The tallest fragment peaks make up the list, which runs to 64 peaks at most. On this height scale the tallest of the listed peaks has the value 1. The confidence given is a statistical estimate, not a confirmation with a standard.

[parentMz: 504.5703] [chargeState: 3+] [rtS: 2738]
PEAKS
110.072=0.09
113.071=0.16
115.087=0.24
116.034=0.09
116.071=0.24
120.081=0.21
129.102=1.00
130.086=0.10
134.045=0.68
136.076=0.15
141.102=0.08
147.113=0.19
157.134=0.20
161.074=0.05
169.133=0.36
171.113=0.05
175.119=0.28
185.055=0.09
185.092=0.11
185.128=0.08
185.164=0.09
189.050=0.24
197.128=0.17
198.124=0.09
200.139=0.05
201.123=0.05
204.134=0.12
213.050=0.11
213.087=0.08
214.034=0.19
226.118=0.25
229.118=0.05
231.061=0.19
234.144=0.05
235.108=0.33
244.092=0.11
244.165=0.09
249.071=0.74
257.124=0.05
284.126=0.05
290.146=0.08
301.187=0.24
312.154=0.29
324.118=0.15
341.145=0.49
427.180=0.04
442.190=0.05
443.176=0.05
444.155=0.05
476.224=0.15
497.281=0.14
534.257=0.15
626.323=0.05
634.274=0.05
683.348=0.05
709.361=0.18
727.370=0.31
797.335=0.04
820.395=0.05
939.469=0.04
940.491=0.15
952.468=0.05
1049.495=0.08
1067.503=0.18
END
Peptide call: RKPDETPQDPVDD
Confidence: 99%
Calculated mass: 1510.6900 Da | Mass error: -0.6 ppm | Share of listed intensity explained: 35% | Bond coverage: 6 of 12 | Observed mass: 1510.689 Da
Fragment matches:
- 116.034: y1-H2O
- 134.045: y1
- 231.061: y2-H2O
- 249.071: y2
- 312.154: int DPV
- 341.145: int PQD
- 427.180: y4-H2O
- 442.190: int TPQD
- 443.176: int PDET
- 497.281: b4
- 534.257: b9++
- 626.323: b5
- 709.361: b6-H2O
- 727.370: b6
- 1049.495: b9-H2O
- 1067.503: b9

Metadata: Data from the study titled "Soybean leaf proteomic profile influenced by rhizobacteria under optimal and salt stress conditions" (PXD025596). Origin (species): Glycine max. Conditions of this sample: material: leaf; setting: growth chamber, vermiculite; time: 28 days after planting. The proteins underwent trypsin digestion. Which instrument? Q Exactive HF.